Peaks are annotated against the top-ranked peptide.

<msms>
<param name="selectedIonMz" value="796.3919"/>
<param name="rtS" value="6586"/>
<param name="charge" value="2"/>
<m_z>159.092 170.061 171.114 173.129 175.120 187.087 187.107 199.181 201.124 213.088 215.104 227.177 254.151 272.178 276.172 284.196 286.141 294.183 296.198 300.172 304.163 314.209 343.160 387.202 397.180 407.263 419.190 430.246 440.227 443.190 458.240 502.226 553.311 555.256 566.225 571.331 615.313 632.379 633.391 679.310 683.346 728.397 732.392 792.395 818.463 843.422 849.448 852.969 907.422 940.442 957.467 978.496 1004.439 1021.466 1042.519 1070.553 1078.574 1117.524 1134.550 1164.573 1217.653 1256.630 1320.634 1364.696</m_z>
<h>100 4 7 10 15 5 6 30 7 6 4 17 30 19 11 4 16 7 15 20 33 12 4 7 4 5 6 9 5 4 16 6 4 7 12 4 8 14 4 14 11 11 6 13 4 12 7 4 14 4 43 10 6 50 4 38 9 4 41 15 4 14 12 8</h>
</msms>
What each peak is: 175.120 (y(1)) | 304.163 (y(2)) | 419.190 (y(3)) | 566.225 (y(4)) | 679.310 (y(5)) | 792.395 (y(6)) | 907.422 (y(7)) | 1021.466 (y(8)) | 1134.550 (y(9)) | 1320.634 (y(10)) | 458.240 (b(4)) | 571.331 (b(5)) | 615.313 (y(5)-CH4SO) | 728.397 (y(6)-CH4SO) | 843.422 (y(7)-CH4SO) | 957.467 (y(8)-CH4SO) | 1004.439 (y(8)-NH3) | 502.226 (y(8)-H2O^2) | 1070.553 (y(9)-CH4SO) | 1117.524 (y(9)-NH3) | 1256.630 (y(10)-CH4SO) | 254.151 (b(3)-H2O) | 440.227 (b(4)-H2O) | 553.311 (b(5)-H2O) | 430.246 (a(4)) | 173.129 (int SL-CO) | 199.181 (int LL-CO) | 201.124 (int SL) | 227.177 (int LL) | 272.178 (int LW-CO) | 300.172 (int LW) | 343.160 (int LND) | 387.202 (int SLW) | 159.092 (immonium W)
Likeliest peptide: ASLWLNDLLM(ox)DER, 99%
Mods: oxidation on M10 | Molecular formula: C69H110N18O23S | Calculated mass: 1590.7712 Da | Precursor error: -1.2 ppm | Share of listed intensity explained: 74% | Bond coverage: 10 of 12 | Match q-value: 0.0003 | Source protein: Adenylosuccinate lyase (A0A8R1WLQ0) | Species: Bombyx mori | Precursor neutral mass: 1590.769 Da | Residues the ladder does not order: A1-L3

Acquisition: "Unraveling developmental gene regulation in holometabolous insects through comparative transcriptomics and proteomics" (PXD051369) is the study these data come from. Taxonomy: Bombyx mori. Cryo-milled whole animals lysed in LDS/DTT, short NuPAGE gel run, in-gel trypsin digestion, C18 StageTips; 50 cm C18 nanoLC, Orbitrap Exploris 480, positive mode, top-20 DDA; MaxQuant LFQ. Experimental condition: material: whole animal; time: pupa, day 3 post-pupation; stage: pupa. Proteolysis: trypsin. Instrument: Orbitrap Exploris 480 (fragmentation by HCD).